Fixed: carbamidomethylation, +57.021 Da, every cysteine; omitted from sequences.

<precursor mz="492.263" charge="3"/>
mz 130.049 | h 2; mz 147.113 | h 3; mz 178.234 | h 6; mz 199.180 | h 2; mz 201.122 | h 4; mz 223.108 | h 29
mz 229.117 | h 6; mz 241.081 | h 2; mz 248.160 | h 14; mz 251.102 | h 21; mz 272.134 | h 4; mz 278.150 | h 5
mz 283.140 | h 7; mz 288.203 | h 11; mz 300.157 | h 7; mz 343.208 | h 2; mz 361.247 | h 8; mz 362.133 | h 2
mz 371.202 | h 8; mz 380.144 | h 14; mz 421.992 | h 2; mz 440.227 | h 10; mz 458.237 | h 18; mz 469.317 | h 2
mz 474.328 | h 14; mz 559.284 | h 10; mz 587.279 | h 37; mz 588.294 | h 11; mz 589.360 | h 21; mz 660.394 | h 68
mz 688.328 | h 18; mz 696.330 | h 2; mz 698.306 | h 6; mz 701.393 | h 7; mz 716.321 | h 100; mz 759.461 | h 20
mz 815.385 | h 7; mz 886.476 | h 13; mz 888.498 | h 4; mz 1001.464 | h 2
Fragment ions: 147.113: y1 +K; 248.160: y2 +T; 361.247: y3 +L; 474.328: y4 +L; 589.360: y5 +D; 660.394: y6 +A; 759.461: y7 +V; 888.498: y8 +E; 272.134: b2 +RD; 371.202: b3 +V; 458.237: b4 +S; 587.279: b5 +E; 716.321: b6 +E; 815.385: b7 +V; 1001.464: b9 +AD; 440.227: b4-H2O; 698.306: b6-H2O; 343.208: a3; 559.284: a5; 688.328: a6; 201.122: internal-EV-CO; 229.117: internal-EV; 300.157: internal-EVA
Best candidate: RDVSEEVADLLTK, 99%
Chemical formula: C62H107N17O24; Theoretical neutral mass: 1473.7675 Da; Share of listed intensity explained: 74%; Cleavages seen: 11 of 12; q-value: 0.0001; From protein: TBC1 domain family member 15 (LOC113497212, A0A7E5VVT0); Taxon: Trichoplusia ni; Precursor neutral mass: 1473.767 Da; Order taken from the database: R1-D2

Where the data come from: Organisms in this study: Spodoptera frugiperda and Trichoplusia ni. Sample conditions: strain: High Five; material: cells; extract: tryptic peptides, high pH reversed-phase prefractionated; method: MaxQuant Andromeda peak list, HCD FTMS. Digestion of the proteins employed trypsin. Where isotope peaks gave a fragment's charge, it was converted to its singly charged m/z.